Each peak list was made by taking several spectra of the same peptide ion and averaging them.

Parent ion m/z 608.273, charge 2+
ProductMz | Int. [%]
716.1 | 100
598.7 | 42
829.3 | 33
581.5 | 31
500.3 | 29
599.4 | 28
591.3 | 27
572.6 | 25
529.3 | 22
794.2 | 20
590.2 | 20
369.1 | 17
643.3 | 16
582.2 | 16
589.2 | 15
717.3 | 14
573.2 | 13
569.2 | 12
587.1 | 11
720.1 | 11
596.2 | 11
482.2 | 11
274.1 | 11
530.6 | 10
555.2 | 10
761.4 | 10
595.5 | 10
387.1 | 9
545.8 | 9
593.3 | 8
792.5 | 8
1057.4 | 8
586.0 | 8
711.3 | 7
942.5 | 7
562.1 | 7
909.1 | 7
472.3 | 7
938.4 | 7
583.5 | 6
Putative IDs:
1. SADLIFM(+15.99)DC(+57.02)K | 99%
Modified residues: oxidation on M7 and carbamidomethylation on C9; Protein: Protein sey1 (sey1, Q9UTE0); Protein positions: 639-648; Species: Schizosaccharomyces pombe; Order not shown by the fragments: S1-A2, D8-K10
Fragment matches: 716.1 -> y5, 829.3 -> y6, 500.3 -> b5, 599.4 -> p-H2O 2+, 529.3 -> y8 2+, 794.2 -> b7, 369.1 -> b4-H2O, 569.2 -> y4, 482.2 -> b5-H2O, 274.1 -> b3, 387.1 -> b4, 1057.4 -> y8, 942.5 -> y7

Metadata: The sample material stems from Schizosaccharomyces pombe. Fragmentation type: CID. Fragments were measured at unit resolution, so match them within 0.5 m/z.